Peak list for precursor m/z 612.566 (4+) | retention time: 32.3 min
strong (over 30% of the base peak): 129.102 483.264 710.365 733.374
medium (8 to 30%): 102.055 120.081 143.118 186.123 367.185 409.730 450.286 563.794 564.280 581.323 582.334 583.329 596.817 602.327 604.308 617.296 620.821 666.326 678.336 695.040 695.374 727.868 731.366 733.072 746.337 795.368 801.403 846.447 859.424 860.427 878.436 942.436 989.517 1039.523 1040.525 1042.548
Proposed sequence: RFEKGDIFVDLGKFEGVM[Oxidation]TSR
Assignment confidence: highly likely
Calculated monoisotopic mass: 2446.2315 Da
Bonds covered: 9 of 20
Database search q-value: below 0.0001
Source protein: Transcription termination/antitermination protein NusA (nusA, B2UQQ4)
Protein positions: 149-169
Protein's organism: Akkermansia muciniphila
Precursor neutral mass: 2446.235 Da
Stretches of unproven order: R1-D6, G12-K13, G16-R21
Matched peaks: y6 at 666.326, y7 at 795.368, y8 at 942.436, y10²⁺ at 564.280, y11²⁺ at 620.821, y12²⁺ at 678.336, y13²⁺ at 727.868, y14²⁺ at 801.403, b6²⁺ at 367.185, b7 at 846.447, b10²⁺ at 604.308, y6-CH4SO at 602.327, y7-CH4SO at 731.366, y8-CH4SO at 878.436, Imm-E at 102.055, Imm-F at 120.081

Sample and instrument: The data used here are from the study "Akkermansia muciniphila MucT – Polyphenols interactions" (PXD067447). The material is from Akkermansia muciniphila ATCC BAA-835. Sample conditions: strain: MucT (ATCC BAA-835); material: cells; medium: basal medium; treatment: vehicle control; time: 21 h. Digestion: trypsin. Tandem mass spectra were obtained on Orbitrap Exploris 480 by means of HCD fragmentation.